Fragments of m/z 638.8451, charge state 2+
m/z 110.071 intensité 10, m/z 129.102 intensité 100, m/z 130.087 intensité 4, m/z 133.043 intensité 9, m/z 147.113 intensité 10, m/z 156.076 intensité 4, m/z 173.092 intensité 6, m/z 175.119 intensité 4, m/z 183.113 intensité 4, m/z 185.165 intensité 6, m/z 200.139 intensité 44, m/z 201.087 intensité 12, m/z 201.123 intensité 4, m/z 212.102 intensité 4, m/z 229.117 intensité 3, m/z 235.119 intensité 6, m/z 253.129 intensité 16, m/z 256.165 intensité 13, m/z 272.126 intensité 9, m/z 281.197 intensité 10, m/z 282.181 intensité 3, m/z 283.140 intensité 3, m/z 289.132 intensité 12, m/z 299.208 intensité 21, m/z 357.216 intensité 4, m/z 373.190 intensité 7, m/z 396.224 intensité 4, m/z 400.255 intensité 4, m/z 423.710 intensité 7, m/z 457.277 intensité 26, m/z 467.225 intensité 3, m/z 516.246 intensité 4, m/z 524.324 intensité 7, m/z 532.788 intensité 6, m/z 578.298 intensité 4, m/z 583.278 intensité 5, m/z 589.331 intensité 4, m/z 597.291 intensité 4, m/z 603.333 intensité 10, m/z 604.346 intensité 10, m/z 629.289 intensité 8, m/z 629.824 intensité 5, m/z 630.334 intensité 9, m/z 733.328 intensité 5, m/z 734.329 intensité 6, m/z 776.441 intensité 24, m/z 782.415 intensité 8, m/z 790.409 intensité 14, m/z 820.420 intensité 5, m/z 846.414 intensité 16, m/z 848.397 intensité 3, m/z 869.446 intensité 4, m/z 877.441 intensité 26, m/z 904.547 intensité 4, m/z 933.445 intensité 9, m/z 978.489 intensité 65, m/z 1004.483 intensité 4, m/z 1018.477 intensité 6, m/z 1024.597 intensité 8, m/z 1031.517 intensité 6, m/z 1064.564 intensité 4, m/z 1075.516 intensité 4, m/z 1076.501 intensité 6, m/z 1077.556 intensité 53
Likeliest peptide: AKVTSGEFPNVK
Chance of being right: 90%
Elemental formula: C57H93N15O18; Calculated monoisotopic mass: 1275.6823 Da; Precursor mass error: -5.2 ppm
Annotated peaks: 147.113 (y1); 457.277 (y4); 604.346 (y5); 790.409 (y7); 877.441 (y8); 978.489 (y9); 1077.556 (y10); 603.333 (y11^2); 200.139 (b2); 299.208 (b3); 400.255 (b4); 820.420 (b8); 1031.517 (b10); 129.102 (y1-H2O); 130.087 (y1-NH3); 183.113 (b2-NH3); 281.197 (b3-H2O); 282.181 (b3-NH3); 630.334 (parent-NH3^2); 201.123 (internal VT); 212.102 (internal PN)
Looks chimeric with: AEAASPLM(+15.99)NEAR, charge 2, m/z 638.30; its peaks: 175.119 (y1); 201.087 (b2); 272.126 (b3); 846.414 (y7); 933.445 (y8); 1004.483 (y9); 1075.516 (y10)

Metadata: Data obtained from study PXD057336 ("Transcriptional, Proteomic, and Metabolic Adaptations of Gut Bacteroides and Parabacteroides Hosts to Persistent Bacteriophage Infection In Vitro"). Cleavage enzyme: trypsin. Peptides were fragmented with HCD and the spectra were recorded on Orbitrap Exploris 480.